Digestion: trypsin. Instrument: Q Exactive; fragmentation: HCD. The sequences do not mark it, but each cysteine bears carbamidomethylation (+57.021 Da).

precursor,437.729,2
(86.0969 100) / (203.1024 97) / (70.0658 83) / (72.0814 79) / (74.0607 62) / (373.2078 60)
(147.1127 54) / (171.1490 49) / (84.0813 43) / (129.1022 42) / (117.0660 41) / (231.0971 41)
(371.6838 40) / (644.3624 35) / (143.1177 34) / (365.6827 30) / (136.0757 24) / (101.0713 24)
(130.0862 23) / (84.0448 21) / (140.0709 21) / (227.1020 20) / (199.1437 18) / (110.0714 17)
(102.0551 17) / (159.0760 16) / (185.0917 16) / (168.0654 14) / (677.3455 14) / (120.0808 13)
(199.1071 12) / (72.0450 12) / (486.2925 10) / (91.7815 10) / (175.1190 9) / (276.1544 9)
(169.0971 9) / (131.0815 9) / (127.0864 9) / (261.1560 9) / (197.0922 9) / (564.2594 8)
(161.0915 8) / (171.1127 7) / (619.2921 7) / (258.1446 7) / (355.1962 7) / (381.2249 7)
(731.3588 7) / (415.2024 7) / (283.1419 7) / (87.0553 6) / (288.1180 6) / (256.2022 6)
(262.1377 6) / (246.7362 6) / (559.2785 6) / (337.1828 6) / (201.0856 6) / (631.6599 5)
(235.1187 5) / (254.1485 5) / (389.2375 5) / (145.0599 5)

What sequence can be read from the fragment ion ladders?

For precursor m/z 437.729 and charge 2+: neutral mass 873.443 Da.

From a start of water plus a proton (19.018), the y ions read from the C-terminal end:
y1 147.1127: +128.0949 = K
y2 276.1544: +129.0417 = E
y3 373.2078: +97.0534 = P
y4 486.2925: +113.0847 = L/I
y6 644.3624: +158.0699 = a gap that may be A + S, or G + T (this step gives no order)
Spacing between the final y ion and MH+: 230.09 = a gap that may be E + T (this step gives no order)

The b series is read from the N-terminus and starts from a proton (1.007):
b2 231.0971: +230.0898 = a gap that may be E + T, or M + V (this step gives no order)
b3 288.1180: +57.0209 = G

Given the precursor mass, the b ion at 288.1180 and the y ion at 486.2925 break bonds that are 101.05 apart: T

These steps get as far as [230.0898]GTLPEK, leaving the gaps open. Any L could be I.

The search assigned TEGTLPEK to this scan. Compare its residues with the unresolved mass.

The gap of 230.0898 is TE, calculated 230.090.
Whole peptide: calculated 873.444 Da, measured 873.443.

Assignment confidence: 0.99
Assigned peaks:
70.0658 immonium P
74.0607 a1
84.0448 immonium E-H2O
84.0813 immonium K-NH3
86.0969 immonium L/I
102.0551 immonium E
129.1022 y1-H2O
130.0862 y1-NH3
131.0815 int. GT-CO
147.1127 y1
159.0760 int. GT
199.1071 int. PE-CO
203.1024 a2
227.1020 int. PE
231.0971 b2
258.1446 y2-H2O
276.1544 y2
288.1180 b3
355.1962 y3-H2O
373.2078 y3
486.2925 y4
644.3624 y6